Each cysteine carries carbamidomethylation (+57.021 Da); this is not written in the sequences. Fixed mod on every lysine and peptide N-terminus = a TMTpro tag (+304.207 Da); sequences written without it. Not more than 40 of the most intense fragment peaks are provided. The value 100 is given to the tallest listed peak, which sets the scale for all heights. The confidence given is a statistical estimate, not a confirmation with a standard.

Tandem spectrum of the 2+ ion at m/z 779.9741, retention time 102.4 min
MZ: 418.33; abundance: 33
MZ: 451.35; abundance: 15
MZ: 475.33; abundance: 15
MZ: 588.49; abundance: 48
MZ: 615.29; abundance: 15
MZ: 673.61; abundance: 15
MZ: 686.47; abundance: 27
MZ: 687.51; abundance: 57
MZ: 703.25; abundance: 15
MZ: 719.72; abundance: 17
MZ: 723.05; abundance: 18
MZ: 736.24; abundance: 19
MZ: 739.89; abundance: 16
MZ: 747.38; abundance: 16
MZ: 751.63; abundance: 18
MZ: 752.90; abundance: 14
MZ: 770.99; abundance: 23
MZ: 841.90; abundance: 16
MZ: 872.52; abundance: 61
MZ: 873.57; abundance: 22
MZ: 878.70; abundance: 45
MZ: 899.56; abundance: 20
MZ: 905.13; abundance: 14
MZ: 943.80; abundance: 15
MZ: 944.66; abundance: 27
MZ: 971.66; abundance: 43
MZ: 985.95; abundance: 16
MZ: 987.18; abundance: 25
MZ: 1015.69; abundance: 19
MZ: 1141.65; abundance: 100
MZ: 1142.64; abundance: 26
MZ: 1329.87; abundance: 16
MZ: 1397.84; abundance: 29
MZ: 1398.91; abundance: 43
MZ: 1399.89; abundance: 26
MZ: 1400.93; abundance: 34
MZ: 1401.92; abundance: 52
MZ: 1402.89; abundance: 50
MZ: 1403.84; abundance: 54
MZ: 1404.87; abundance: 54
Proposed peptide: LGLVWAALQGAR [99%]
Elemental formula: C66[13C]7H120N18[15N]2O17
Calculated mass: 1557.9316 Da
Intensity explained: 43%
Protein match: Laminin subunit alpha-5 (LAMA5, O15230)
Residues: 2583-2594
Taxon: Homo sapiens
Precursor neutral mass: 1557.934 Da
Peak assignments: 418.33 is b1, 475.33 is b2, 588.49 is b3, 615.29 is y6, 686.47 is y7, 687.51 is b4, 770.99 is p-H2O++, 872.52 is y8, 873.57 is b5, 944.66 is b6, 971.66 is y9, 1015.69 is b7, 1141.65 is y11, 1142.64 is y11 M+1

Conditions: The sample derives from Homo sapiens. Sample conditions: material: retina (macular punch inferior to fovea); mixed in multiplex: post-mortem interval 12 h and 18 h, 7 donors; fraction: high pH fraction 50% acetonitrile. The peptides come from proteins digested with trypsin. Instrument: Orbitrap Eclipse, CID. The fragment scans are low resolution (about ±0.5 m/z).